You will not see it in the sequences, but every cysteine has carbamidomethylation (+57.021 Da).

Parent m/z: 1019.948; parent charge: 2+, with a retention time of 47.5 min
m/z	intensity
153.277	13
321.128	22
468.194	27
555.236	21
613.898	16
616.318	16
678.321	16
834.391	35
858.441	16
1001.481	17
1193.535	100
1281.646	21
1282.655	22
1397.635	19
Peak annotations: [(321.128, "b2"), (468.194, "b3"), (555.236, "b4"), (616.318, "y6"), (834.391, "y8"), (1193.535, "y11"), (1397.635, "y13")]
Candidate sequences: {"[Acetyl]-MFFSSGFPFDSMGGQQAR": "highly likely"}
Mods: acetylation on the N-terminus
Chemical formula: C91H127N23O27S2
Intensity explained: 66%
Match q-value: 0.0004
Neutral mass: 2037.881 Da
Order not shown by the fragments: M1-F2, G6-F7, P8-D10, S11-M12, G13-R18

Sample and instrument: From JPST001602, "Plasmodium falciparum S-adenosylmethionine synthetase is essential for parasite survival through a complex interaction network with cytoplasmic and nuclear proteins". Experimental condition: organism: Plasmodium falciparum; strain: NF54; extract: streptavidin pull-down of biotinylated proteins; method: nanoLC-MS/MS Orbitrap Exploris 480 DDA positive mode. Peptides were generated by digestion with trypsin. Frag. method: HCD.